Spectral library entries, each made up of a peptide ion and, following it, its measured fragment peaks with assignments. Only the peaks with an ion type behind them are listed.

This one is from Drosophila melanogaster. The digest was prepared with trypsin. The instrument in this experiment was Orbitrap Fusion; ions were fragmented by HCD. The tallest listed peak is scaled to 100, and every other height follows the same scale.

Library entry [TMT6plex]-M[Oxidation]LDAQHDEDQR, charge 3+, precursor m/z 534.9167
158.09 14 y1-NH3
175.12 91 y1
230.17 100 intact tag
286.15 13 y2-NH3
303.18 100 y2
377.20 7 b1
400.17 15 y6++
497.16 14 int. HDED
541.32 66 b3-CH4SO
547.25 20 y4
605.32 21 b3
612.35 29 b4-CH4SO
662.27 50 y5
676.35 12 b4
740.41 33 b5-CH4SO
799.33 27 y6
804.41 10 b5
Assignment confidence: 99%